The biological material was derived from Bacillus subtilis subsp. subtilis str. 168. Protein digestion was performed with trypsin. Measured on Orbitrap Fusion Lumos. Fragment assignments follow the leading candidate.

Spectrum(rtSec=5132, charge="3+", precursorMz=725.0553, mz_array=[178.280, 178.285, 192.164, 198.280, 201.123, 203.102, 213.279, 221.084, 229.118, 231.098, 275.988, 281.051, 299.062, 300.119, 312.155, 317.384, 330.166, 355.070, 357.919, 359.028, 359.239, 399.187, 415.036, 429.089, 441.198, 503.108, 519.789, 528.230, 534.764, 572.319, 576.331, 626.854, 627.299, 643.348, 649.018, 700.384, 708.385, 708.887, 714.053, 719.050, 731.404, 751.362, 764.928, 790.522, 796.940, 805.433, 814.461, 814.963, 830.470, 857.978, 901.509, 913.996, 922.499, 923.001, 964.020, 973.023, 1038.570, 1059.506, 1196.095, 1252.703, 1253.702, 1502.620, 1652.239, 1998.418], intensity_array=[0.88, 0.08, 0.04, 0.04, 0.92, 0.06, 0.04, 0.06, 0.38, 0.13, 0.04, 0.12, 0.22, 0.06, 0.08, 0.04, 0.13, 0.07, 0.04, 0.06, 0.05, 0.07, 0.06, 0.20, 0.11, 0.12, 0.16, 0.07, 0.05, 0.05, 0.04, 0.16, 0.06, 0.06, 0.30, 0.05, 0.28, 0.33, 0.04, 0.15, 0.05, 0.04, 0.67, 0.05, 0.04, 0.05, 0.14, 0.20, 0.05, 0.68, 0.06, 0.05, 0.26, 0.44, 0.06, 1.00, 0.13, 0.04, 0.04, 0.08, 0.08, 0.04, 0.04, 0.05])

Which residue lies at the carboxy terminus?
Arginine, symbol R.

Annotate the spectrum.
359.24: y3 +IAR, 731.40: y6 +KDE, 830.47: y7 +V, 901.51: y8 +A, 1038.57: y9 +H, 519.79: y9^2, 576.33: y10^2 +L, 1252.70: y11 +T, 626.85: y11^2, 708.39: y12^2 +Y, 764.93: y13^2 +L, 814.46: y14^2 +V, 857.98: y15^2 +S, 922.50: y16^2 +E, 973.02: y17^2 +T, 649.02: y17^3, 229.12: b2 +DI, 330.17: b3 +T, 964.02: y17-H2O^2, 312.16: b3-H2O, 441.20: b4-H2O, 528.23: b5-H2O, 627.30: b6-H2O, 201.12: a2, 719.05: parent-H2O^3, 203.10: internal TE-CO, 231.10: internal TE, 708.89: y12^2 iso1, 814.96: y14^2 iso1, 923.00: y16^2 iso1, 1253.70: y11 iso1

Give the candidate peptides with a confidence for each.
DITESVLYTLHAVKDEIAR - high, 99%